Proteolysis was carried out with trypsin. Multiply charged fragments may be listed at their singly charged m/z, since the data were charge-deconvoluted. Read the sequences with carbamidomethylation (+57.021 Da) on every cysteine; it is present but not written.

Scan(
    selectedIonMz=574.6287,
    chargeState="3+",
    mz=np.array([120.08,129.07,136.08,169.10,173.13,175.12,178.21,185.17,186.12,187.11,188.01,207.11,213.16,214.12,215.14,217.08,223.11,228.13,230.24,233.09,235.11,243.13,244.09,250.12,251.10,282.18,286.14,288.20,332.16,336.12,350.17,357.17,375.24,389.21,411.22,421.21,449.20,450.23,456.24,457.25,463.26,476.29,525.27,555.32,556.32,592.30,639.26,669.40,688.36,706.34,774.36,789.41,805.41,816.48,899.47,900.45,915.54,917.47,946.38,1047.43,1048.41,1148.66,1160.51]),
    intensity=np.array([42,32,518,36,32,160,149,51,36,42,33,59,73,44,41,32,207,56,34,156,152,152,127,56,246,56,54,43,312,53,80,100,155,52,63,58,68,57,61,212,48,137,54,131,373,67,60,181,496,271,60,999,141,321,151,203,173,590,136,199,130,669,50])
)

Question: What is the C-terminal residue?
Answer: R = arginine.

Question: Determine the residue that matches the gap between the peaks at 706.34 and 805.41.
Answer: The residue mass of valine (V) is 99.07, which matches the gap of 99.07.

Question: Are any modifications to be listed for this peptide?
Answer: Nope.

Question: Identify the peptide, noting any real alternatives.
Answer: YSVLENVQTDPTSLR (firm, 99%)

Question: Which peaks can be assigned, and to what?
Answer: 136.08 [immonium Y] | 169.10 [internal-SV-18] | 175.12 [y(1)] | 185.17 [internal-VL-28] | 186.12 [internal-NV-28] | 187.11 [internal-SV] | 213.16 [internal-VL] | 214.12 [internal-NV] | 215.14 [internal-LE-28] | 217.08 [internal-TD] | 223.11 [a(2)] | 228.13 [internal-VQ] | 233.09 [b(2)-18] | 243.13 [internal-LE] | 244.09 [internal-EN] | 251.10 [b(2)] | 286.14 [internal-PTS] | 288.20 [y(2)] | 332.16 [b(3)-18] | 350.17 [b(3)] | 357.17 [internal-LEN] | 375.24 [y(3)] | 450.23 [y(8)-18(2+)] | 456.24 [internal-VLEN] | 463.26 [b(4)] | 476.29 [y(4)] | 555.32 [y(5)-18] | 556.32 [y(5)-17] | 592.30 [b(5)] | 688.36 [y(6)] | 706.34 [b(6)] | 789.41 [y(7)] | 805.41 [b(7)] | 899.47 [y(8)-18] | 900.45 [y(8)-17] | 917.47 [y(8)]

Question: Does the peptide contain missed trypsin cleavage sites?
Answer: Zero missed sites.